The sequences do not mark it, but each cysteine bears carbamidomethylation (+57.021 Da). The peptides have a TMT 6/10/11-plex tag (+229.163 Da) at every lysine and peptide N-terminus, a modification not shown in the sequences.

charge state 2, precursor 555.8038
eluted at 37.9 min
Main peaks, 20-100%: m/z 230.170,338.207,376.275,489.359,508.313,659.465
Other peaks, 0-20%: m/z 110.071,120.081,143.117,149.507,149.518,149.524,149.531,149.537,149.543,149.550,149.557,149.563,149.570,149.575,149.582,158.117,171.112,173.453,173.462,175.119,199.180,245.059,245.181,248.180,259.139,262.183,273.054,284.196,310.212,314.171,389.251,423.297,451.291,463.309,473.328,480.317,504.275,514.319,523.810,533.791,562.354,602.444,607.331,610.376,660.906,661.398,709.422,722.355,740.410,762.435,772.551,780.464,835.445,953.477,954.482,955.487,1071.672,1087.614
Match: TFEDITR
Confidence: fairly confident, 90%
PTMs: only the fixed ones | Elemental formula: C46[13C]4H80N11[15N]O16 | Theoretical neutral mass: 1109.5920 Da | Cleavages seen: 4 of 6 | Observed mass: 1109.593 Da | Stretches of unproven order: T1-E3
Peaks accounted for: imm(F) = 120.081, y1 = 175.119, tag ion = 230.170, y2-NH3 = 259.139, y3 = 389.251, y4 = 504.275, b3 = 607.331, b4 = 722.355, b5 = 835.445

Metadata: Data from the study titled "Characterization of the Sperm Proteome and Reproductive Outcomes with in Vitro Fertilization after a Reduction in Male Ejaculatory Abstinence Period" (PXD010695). The material is from Homo sapiens. Conditions of this sample: material: sperm from semen; clinical group: normal. The digestion used trypsin. The mass spectrometer used was Orbitrap Fusion, with HCD as the fragmentation method.